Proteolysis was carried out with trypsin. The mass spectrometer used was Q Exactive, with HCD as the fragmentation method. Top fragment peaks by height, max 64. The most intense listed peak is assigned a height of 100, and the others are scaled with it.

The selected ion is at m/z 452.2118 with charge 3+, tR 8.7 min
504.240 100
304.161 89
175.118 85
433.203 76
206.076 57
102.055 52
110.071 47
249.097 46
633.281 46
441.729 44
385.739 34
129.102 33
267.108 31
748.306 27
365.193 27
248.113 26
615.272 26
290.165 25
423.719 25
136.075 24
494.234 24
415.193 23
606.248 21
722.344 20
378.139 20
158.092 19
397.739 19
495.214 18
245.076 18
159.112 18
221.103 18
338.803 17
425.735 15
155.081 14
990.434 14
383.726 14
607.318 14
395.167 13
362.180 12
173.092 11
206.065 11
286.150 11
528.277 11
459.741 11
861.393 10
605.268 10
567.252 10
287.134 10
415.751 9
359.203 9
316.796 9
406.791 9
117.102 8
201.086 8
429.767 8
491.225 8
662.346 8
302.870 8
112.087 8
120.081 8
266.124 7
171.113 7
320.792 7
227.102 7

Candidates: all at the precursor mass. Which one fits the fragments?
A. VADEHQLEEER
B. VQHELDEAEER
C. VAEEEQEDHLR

Option: B; peptide: VQHELDEAEER. The number of matched b and y ions is 4 for A, 12 for B and 2 for C.

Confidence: almost certain
Peak annotations:
ion	m/z
y4	504.240
y2	304.161
y1	175.118
y3	433.203
E immonium	102.055
H immonium	110.071
int(HE-H2O)	249.097
y5	633.281
int(HE)	267.108
y6	748.306
b3	365.193
y5-H2O	615.272
b4	494.234
y3-H2O	415.193
b6	722.344
y1-NH3	158.092
int(HELD)	495.214
int(DE)	245.076
y8	990.434
b5	607.318
int(QHE)	395.167
int(EA-CO)	173.092
y2-H2O	286.150
y7	861.393
y2-NH3	287.134
int(EA)	201.086
R-NH3 immonium	112.087
int(QH)	266.124